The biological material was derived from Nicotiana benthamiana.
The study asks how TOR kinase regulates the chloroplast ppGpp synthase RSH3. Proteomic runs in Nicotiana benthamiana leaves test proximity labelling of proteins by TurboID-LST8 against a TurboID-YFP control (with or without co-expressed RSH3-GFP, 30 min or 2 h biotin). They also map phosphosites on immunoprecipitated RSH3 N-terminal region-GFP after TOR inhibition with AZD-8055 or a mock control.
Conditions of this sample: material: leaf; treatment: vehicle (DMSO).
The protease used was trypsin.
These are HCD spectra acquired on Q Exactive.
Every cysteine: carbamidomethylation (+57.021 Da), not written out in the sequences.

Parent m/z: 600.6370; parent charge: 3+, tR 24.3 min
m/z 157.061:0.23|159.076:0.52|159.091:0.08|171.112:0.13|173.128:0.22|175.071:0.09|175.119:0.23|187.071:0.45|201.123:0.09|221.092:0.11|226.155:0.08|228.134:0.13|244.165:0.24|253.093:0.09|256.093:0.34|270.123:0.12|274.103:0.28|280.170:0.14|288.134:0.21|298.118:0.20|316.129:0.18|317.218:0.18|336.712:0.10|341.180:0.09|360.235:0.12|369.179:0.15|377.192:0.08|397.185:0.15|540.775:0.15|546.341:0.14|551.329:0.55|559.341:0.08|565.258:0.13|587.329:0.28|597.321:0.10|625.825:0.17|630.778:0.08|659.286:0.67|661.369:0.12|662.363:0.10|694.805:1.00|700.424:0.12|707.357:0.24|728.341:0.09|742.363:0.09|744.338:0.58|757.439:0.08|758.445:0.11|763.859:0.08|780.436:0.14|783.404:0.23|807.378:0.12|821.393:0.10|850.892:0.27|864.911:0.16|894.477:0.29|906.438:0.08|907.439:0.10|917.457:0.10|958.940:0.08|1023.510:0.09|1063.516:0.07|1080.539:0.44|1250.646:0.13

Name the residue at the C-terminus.
K (lysine).

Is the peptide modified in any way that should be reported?
No, none.

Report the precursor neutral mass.
That works out to 1798.889 Da: (m/z − 1.00728) × 3.

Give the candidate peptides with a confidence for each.
DASLYGLGENTQPHGIK (99%)

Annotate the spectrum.
y3 317.218
y5 551.329
y7 780.436
y8 894.477
y9 1023.510
y10 1080.539
y10^2+ 540.775
y11^2+ 597.321
y12 1250.646
y12^2+ 625.825
y13^2+ 707.357
b2 187.071
b3 274.103
y6-NH3 662.363
y10-NH3 1063.516
b3-H2O 256.093
b4-H2O 369.179
a2 159.076
internal GLG 228.134

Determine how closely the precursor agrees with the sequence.
The error is +2.3 ppm, given a calculated m/z of 600.6356.

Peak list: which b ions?
b2 and b3.